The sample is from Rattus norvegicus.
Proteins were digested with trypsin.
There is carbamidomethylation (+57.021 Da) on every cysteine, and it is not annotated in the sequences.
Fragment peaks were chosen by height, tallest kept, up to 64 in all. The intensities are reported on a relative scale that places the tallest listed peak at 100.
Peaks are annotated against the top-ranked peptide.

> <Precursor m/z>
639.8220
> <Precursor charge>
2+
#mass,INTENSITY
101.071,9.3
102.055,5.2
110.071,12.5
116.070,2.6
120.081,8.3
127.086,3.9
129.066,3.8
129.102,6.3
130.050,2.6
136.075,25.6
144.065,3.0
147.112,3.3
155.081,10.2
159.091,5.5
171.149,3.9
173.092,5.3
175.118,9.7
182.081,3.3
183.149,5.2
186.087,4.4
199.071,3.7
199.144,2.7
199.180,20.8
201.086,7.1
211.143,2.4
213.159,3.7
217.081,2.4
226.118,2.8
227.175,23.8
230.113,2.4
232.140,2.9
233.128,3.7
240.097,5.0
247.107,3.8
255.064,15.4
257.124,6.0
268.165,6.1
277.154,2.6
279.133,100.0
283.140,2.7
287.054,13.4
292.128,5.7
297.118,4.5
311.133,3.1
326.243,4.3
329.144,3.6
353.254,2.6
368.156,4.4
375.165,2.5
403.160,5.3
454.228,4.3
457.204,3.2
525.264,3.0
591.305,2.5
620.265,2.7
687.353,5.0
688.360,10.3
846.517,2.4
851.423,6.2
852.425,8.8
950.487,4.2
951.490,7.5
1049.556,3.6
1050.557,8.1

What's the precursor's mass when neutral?
Evaluating 2 × (m/z − 1.00728) gives 1277.629 Da.

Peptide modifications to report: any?
Negative.

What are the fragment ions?
279.133 is y2; 136.075 is immonium Y; 101.071 is immonium Q; 201.086 is b2; 268.165 is int LGP; 257.124 is int QGA; 292.128 is int GAY; 173.092 is a2; 102.055 is immonium E; 368.156 is b4-18; 950.487 is y9; 329.144 is b3; 182.081 is y1; 457.204 is b5; 311.133 is b3-18; 620.265 is b6

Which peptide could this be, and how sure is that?
1) AEQGAYLGPLPY, confident, 99%